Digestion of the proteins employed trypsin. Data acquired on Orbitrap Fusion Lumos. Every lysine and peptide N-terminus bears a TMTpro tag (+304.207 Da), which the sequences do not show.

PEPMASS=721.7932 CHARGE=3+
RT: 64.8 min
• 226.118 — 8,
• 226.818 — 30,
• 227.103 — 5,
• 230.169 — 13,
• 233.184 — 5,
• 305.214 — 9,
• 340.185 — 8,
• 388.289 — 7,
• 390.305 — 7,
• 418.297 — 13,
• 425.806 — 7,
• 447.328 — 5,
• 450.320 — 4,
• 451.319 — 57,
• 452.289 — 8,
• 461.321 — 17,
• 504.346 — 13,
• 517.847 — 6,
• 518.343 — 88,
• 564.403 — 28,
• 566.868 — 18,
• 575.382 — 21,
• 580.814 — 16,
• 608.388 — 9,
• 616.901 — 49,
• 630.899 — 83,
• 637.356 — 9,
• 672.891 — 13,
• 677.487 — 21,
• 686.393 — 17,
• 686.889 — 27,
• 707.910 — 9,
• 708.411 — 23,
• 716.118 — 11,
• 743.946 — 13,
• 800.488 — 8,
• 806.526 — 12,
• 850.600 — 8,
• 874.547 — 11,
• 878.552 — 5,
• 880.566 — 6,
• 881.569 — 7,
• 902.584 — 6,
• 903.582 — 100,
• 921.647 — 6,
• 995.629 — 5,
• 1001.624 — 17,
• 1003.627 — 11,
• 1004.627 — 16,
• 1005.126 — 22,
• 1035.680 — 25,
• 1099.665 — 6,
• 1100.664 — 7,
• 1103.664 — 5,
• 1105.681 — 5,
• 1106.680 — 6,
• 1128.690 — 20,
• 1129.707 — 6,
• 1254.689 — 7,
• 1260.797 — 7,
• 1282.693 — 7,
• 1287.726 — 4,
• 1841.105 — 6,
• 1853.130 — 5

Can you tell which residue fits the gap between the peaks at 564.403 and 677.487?
Subtraction gives 113.084, which matches the residue mass of leucine or isoleucine (L/I) (113.084).

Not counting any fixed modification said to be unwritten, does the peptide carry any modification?
Modifications to report: none.

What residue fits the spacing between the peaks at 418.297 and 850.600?
The distance between the peaks is 432.303, which fits the residue mass of lysine (K) with a TMTpro tag, 432.302.

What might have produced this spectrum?
LKANPQPELLK
Estimated probability: 99%

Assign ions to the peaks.
903.58 -> y5; 518.34 -> b4++; 630.90 -> b6++; 451.32 -> y1; 564.40 -> y2; 1035.68 -> b4; 677.49 -> y3; 1128.69 -> y7; 566.87 -> b5++; 461.32 -> b3++; 743.95 -> b8++; 418.30 -> b1; 504.35 -> internal KA; 806.53 -> y4; 716.12 -> prec-NH3+++; 305.21 -> cleaved tag; 226.12 -> internal PQ; 340.19 -> internal PEL; 800.49 -> b9++; 850.60 -> b2; 425.81 -> b2++; 1260.80 -> b6; 390.31 -> a1; 227.10 -> internal PE